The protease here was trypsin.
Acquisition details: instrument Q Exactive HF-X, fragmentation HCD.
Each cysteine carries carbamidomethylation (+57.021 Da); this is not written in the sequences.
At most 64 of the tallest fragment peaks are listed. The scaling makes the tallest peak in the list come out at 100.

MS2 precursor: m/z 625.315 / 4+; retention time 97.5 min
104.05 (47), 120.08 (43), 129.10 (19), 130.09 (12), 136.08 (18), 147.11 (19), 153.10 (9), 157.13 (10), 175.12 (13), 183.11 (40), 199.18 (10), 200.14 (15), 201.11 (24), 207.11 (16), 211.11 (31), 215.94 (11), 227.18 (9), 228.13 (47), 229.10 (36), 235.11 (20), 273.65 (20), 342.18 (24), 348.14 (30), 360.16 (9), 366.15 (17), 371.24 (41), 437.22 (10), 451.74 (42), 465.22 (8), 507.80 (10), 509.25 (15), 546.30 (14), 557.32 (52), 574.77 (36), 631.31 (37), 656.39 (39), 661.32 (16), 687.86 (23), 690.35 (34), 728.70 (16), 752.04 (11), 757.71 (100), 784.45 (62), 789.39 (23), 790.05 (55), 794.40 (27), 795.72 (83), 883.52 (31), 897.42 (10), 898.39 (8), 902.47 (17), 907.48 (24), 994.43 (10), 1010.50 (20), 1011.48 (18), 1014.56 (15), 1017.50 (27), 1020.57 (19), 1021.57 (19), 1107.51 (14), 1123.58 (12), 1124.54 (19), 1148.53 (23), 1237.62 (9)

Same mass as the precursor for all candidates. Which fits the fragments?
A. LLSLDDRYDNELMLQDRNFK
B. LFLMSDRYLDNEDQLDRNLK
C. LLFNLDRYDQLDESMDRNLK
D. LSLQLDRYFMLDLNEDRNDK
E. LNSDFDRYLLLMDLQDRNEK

LNSDFDRYLLLMDLQDRNEK, option E.

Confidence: high, 99%
What each peak is: M immonium (104.05); F immonium (120.08); y1-18 (129.10); y1-17 (130.09); Y immonium (136.08); y1 (147.11); internal LL-28 (199.18); a2 (200.14); b2-17 (211.11); internal LL (227.18); b2 (228.13); y4^2 (273.65); internal LMD (360.16); y7^2 (451.74); y8^2 (509.25); y4 (546.30); y9^2 (574.77); y10^2 (631.31); y5 (661.32); y11^2 (687.86); y16^3 (690.35); y17^3 (728.70); y18^3 (757.71); y6 (789.39); y19^3 (795.72); y7 (902.47); b8-17 (994.43); y8 (1017.50); b9-17 (1107.51); b9 (1124.54); y9 (1148.53); b10 (1237.62)
Probably mixed in: FSMVQVWPVR (2+, m/z 624.83): y1 (175.12); b2 (235.11); b3 (366.15); y3 (371.24); b4 (465.22); y4 (557.32); y5 (656.39); y6 (784.45); y7 (883.52); y8 (1014.56)